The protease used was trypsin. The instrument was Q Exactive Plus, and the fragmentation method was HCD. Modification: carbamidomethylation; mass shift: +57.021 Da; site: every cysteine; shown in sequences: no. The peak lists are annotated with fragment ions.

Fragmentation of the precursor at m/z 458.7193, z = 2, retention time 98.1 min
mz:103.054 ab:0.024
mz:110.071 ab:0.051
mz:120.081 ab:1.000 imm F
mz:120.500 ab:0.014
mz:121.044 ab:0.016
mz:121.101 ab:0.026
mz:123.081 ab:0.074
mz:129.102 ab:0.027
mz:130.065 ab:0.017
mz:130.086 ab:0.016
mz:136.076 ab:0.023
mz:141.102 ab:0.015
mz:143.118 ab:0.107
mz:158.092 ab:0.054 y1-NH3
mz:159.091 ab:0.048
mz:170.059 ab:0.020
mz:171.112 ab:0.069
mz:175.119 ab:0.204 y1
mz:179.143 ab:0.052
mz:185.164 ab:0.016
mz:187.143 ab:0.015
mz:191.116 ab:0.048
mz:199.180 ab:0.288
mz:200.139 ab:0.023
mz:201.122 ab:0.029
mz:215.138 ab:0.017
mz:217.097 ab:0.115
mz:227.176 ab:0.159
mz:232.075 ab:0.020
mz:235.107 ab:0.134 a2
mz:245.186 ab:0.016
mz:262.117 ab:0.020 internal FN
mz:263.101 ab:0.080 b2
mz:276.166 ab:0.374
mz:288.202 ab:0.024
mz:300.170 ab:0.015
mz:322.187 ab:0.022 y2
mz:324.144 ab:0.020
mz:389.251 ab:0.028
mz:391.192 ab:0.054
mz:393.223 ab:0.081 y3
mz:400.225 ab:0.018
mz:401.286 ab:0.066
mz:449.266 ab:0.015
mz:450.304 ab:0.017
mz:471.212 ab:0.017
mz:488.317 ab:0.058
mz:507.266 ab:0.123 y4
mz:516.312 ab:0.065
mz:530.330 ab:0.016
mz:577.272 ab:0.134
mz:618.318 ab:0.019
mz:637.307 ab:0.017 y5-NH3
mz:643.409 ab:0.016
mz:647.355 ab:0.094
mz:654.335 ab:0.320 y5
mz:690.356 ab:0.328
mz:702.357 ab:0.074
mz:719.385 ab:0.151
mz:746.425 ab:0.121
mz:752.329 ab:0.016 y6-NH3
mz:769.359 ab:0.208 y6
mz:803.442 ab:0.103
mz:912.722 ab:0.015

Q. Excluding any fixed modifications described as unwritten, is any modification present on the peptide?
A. None.

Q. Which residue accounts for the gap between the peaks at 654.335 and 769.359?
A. Delta = 115.024; match: aspartate (D) (residue mass 115.027).

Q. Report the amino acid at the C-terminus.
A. Arginine, i.e. R.

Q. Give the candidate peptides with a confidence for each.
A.
* FDFNAFR (0.99)
Another precursor seems to contribute: ILLWDTR [z=2] - b2 (227.176) | y2 (276.166) | y3 (391.192) | y4 (577.272) | y5 (690.356) | y6 (803.442)